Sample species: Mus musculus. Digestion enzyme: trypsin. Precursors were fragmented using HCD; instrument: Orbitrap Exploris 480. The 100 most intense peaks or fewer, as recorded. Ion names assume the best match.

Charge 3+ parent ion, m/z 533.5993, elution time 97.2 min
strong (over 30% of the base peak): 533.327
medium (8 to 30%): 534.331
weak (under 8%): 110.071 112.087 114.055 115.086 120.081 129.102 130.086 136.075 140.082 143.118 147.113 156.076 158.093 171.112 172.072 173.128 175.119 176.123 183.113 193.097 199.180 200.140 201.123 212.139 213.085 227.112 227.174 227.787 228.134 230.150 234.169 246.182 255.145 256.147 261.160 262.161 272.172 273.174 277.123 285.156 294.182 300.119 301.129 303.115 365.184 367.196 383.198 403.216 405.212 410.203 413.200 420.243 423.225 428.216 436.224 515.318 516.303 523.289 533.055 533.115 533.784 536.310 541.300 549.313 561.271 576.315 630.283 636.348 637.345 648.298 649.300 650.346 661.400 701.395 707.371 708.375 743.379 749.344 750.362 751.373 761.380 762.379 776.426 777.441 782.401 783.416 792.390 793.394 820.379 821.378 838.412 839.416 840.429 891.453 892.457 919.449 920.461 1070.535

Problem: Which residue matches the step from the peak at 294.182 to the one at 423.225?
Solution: Peak-to-peak difference 129.043; matches glutamate (E), residue mass 129.043.

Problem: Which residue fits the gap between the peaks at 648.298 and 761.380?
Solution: Difference 113.082, in line with leucine or isoleucine (L/I) (residue mass 113.084).

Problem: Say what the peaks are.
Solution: 120.08 is imm(F) | 129.10 is y1-H2O | 130.09 is y1-NH3 | 136.08 is imm(Y) | 147.11 is y1 | 193.10 is a2 | 285.16 is GNL internal | 294.18 is y2 | 300.12 is PDS internal | 303.12 is MGN internal | 405.21 is y3-H2O | 413.20 is PDSI internal | 423.23 is y3 | 428.22 is KPDS internal | 536.31 is y4 | 561.27 is b5 | 630.28 is b6-H2O | 648.30 is b6 | 649.30 is b6 13C | 650.35 is y5 | 707.37 is y6 | 708.38 is y6 13C | 743.38 is b7-H2O | 761.38 is b7 | 762.38 is b7 13C | 838.41 is y7 | 839.42 is y7 13C

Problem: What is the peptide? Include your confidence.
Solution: GYKPDSIMGNLEFK
Chance of being right: 0.99

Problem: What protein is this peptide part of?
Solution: ATP-dependent translocase ABCB1 (Abcb1b, P06795), residues 381 to 394.

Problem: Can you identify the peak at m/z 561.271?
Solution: The ion b5 accounts for m/z 561.271: the first 5 residues (GYKPD), charge 1+.

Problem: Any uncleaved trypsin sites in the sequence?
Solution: It has none.